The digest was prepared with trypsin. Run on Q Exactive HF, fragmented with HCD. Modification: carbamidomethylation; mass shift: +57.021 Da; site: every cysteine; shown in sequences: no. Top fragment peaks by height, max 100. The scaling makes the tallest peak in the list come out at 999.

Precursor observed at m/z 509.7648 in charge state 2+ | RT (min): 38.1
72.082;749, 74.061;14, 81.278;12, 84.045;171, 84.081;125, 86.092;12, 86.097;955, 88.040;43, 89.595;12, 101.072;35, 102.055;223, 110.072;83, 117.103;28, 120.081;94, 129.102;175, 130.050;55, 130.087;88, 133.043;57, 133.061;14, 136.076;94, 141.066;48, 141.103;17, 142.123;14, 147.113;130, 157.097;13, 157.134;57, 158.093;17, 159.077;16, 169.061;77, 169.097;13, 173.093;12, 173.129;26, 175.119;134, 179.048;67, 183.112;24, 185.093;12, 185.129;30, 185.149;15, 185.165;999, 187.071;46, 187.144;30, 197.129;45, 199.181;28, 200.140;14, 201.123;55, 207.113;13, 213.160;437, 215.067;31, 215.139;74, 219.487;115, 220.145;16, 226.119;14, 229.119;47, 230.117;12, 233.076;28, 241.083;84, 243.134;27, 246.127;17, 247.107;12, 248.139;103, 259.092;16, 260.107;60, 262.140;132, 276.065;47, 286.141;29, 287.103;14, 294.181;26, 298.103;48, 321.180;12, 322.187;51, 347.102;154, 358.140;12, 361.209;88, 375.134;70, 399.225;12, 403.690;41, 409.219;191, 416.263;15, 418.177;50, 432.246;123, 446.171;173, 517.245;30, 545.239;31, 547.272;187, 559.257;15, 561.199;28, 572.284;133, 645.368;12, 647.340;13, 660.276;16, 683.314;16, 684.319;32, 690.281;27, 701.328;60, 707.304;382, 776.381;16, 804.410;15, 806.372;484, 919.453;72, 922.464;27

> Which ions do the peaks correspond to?
mz,ion
72.082,immonium V
84.081,immonium K-17
86.097,immonium L/I
88.040,immonium D
129.102,y1-18
130.087,y1-17
133.043,immonium C(cam)
147.113,y1
159.077,internal DA-28
185.165,a2
187.071,internal DA
213.160,b2
260.107,internal VC
262.140,y2
276.065,internal CD
286.141,internal DAV
347.102,internal CDA
361.209,y3
375.134,internal VCD
403.690,y7^2+
432.246,y4
446.171,internal VCDA
547.272,y5
690.281,y6-17
707.304,y6
806.372,y7
919.453,y8

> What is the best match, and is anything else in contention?
VLVCDAVDK, very high, 99%

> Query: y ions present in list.
y1, y2, y3, y4, y5, y6, y7 and y8.

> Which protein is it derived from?
GH03305p (Phgdh, Q9VKI8), residues 8 to 16.